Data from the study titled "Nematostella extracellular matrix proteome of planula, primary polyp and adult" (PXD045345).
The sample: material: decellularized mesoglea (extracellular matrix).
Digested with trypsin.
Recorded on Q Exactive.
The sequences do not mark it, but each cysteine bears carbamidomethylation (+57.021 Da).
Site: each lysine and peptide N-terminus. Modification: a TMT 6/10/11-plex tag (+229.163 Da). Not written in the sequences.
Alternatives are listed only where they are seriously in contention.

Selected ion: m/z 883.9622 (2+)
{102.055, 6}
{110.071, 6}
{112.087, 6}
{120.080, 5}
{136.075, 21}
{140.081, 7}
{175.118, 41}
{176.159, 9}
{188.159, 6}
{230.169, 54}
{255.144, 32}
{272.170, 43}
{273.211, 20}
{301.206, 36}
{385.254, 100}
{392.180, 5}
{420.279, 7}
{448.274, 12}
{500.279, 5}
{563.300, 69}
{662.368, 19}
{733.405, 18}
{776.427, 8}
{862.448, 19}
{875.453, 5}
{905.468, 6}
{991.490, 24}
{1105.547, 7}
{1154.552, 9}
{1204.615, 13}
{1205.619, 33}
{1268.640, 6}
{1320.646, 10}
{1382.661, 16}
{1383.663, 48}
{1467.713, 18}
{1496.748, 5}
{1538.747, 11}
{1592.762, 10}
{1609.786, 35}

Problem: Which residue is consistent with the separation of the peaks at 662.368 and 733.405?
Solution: The peaks are 71.037 apart, matching alanine (A) with residue mass 71.037.

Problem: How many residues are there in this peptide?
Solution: Number of residues: 13.

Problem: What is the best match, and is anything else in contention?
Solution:
  AFDVAEQ(deam)YLDIPR 99%

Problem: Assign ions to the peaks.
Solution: 102.055 Imm-E, 112.087 Imm-R-17, 120.080 Imm-F, 136.075 Imm-Y, 175.118 y1, 230.169 tag ion, 255.144 y2-17, 272.170 y2, 273.211 a1, 301.206 b1, 385.254 y3, 392.180 int YLD, 420.279 a2, 448.274 b2, 500.279 y4, 563.300 b3, 662.368 b4, 733.405 b5, 776.427 y6, 862.448 b6, 905.468 y7, 991.490 b7, 1105.547 y9, 1154.552 b8, 1204.615 y10, 1382.661 b10